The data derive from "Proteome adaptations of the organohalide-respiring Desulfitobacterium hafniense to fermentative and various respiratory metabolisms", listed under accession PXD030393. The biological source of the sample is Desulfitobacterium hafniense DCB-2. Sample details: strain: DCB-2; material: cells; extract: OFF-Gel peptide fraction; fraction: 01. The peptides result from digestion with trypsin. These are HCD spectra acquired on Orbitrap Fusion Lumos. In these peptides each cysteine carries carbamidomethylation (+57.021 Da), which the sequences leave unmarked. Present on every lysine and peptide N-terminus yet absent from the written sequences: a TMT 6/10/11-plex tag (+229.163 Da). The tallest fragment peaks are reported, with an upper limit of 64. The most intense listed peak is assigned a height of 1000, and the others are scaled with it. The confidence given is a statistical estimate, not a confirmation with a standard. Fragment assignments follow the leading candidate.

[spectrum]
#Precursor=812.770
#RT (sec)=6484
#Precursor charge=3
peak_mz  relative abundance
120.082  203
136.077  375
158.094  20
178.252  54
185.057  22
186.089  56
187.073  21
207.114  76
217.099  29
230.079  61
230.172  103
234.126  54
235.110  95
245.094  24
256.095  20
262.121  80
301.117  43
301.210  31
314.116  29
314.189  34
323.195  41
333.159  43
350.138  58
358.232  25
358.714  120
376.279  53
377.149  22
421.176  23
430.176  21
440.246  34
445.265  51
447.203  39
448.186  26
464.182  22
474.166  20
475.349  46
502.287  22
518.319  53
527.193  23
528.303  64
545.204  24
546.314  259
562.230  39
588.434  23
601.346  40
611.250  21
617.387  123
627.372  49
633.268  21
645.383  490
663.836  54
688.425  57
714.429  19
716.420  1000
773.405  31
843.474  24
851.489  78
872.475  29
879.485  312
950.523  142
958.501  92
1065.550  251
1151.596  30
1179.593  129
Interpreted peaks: 376.279 = y1+, 475.349 = y2+, 588.434 = y3+, 601.346 = b3+, 714.429 = b4+, 843.474 = b5+, 958.501 = b6+, 120.082 = F immonium, 230.172 = tag ion
Top candidate: EIELEDPFENM[Oxidation]GAQLVK
Confidence: 0.90
Runners-up: none
Modifications: oxidation on M11
Molecular formula: C102[13C]8H176N22[15N]2O35S
Monoisotopic mass: 2435.2660 Da
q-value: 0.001
Protein's organism: Desulfitobacterium hafniense
Order not shown by the fragments: E1-E3, P7-Q14